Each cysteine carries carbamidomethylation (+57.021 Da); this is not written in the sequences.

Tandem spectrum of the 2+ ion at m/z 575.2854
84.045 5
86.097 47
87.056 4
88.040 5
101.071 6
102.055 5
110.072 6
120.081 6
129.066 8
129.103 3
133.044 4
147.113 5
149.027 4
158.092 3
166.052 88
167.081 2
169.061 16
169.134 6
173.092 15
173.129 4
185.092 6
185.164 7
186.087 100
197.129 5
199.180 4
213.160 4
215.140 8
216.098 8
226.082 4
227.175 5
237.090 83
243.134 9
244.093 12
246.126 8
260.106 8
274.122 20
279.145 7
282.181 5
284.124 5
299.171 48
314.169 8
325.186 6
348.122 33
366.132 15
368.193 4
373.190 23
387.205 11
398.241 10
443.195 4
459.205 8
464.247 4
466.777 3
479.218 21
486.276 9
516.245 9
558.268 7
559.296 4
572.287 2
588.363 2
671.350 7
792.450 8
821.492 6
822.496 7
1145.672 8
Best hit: GQIVCIIEAM(ox), secure
Molecular formula: C48H84N12O16S2; Precursor error: -0.6 ppm; Explained intensity: 79%; Bonds covered: 8 of 9; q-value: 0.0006; Observed mass: 1148.556 Da; Cleavage: one end was not made by the enzyme; Residues the ladder does not order: G1-Q2
What each peak is:
- 84.05: Imm-E-H2O
- 86.10: Imm-L/I
- 101.07: Imm-Q
- 102.06: Imm-E
- 133.04: Imm-C(cam)
- 158.09: a2
- 166.05: y1
- 169.06: b2-NH3
- 173.09: y2-CH4SO
- 185.16: internal-IV-CO
- 186.09: b2
- 199.18: internal-II-CO
- 213.16: internal-IV
- 215.14: internal-IE-CO
- 227.18: internal-II
- 237.09: y2
- 243.13: internal-IE
- 246.13: internal-CI-CO
- 260.11: internal-VC
- 274.12: internal-CI
- 299.17: b3
- 314.17: internal-IEA
- 348.12: y3-H2O
- 366.13: y3
- 373.19: internal-IVC
- 387.21: internal-CII
- 398.24: b4
- 479.22: y4
- 486.28: internal-IVCI
- 516.25: internal-CIIE
- 558.27: b5
- 671.35: b6

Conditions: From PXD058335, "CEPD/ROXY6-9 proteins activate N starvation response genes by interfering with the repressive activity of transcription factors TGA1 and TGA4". Source organism: Arabidopsis thaliana. Experimental condition: strain: Col-0; material: root; treatment: biotin 150 µM, 1 h; extract: streptavidin pull-down of biotinylated proteins. Cleaved with trypsin. The instrument was Q Exactive HF. Fragment peaks have been charge-reduced to 1+ wherever their charge could be determined.